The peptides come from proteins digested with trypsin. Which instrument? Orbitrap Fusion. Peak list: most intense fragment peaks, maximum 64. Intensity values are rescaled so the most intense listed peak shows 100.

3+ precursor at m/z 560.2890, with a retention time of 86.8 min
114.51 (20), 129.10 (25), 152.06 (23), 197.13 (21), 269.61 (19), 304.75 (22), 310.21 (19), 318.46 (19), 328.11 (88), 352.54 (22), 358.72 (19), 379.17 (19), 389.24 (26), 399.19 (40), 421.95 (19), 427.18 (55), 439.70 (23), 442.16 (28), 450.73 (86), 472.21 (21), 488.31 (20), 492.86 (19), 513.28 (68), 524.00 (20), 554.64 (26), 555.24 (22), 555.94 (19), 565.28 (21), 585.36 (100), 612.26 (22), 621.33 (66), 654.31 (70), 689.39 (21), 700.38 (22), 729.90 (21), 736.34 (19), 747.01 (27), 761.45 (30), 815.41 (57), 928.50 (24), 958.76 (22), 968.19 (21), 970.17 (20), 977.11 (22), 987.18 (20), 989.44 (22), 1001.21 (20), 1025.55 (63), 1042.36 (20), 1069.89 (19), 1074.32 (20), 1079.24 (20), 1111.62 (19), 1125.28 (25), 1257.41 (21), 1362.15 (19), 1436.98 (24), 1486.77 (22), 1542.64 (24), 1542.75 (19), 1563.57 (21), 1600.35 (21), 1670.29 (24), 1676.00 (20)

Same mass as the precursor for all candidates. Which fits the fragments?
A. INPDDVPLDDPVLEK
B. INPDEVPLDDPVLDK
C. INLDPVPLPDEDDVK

INPDDVPLDDPVLEK, option A.

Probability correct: 99%
Marked peaks: 389.24 = y3, 488.31 = y4, 585.36 = y5, 700.38 = y6, 815.41 = y7, 928.50 = y8, 1025.55 = y9, 513.28 = y9(2+), 555.24 = b5, 654.31 = b6, 129.10 = y1-18, 310.21 = int. VPL, 328.11 = int. PDD, 427.18 = int. PDDV, 442.16 = int. NPDD